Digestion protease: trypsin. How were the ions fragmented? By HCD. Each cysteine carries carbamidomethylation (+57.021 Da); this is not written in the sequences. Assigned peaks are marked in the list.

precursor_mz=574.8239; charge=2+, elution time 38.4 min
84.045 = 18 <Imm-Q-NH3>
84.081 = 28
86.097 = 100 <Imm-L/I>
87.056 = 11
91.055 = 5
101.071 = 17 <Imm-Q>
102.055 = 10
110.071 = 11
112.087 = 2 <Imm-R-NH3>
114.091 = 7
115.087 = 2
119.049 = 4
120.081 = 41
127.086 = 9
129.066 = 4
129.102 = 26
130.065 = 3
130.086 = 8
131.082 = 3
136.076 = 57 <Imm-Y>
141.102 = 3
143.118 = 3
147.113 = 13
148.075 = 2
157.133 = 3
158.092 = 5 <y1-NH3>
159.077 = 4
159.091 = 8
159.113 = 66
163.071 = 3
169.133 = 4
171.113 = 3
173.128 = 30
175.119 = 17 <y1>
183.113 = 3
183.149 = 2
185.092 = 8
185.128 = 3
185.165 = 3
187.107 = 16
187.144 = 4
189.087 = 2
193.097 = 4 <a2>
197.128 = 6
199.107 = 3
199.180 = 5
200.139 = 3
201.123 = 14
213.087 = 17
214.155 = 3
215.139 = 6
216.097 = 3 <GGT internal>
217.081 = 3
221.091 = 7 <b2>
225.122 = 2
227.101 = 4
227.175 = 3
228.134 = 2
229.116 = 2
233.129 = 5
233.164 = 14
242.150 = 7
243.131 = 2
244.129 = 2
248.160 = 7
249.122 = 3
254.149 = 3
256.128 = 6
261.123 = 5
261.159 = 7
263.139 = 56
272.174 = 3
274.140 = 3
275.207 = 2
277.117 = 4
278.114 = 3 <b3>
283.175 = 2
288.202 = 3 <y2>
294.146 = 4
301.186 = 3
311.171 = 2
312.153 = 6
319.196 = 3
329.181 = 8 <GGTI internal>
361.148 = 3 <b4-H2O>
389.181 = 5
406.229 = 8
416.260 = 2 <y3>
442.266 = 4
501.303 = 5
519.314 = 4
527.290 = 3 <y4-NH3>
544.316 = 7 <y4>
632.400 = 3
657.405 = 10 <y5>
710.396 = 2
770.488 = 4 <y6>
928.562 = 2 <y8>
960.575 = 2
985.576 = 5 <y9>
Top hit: YGGTILQQLR
Confidence: 99%
Formula: C51H85N15O15
Calculated monoisotopic mass: 1147.6350 Da
Precursor mass error: -1.5 ppm
Observed mass: 1147.633 Da
Likely co-fragmented peptide: SVSLQLISATK, 2+, precursor 573.84. Ions: 147.11 y1 | 187.11 b2 | 248.16 y2 | 274.14 b3 | 319.20 y3 | 406.23 y4 | 519.31 y5 | 632.40 y6 | 960.58 y9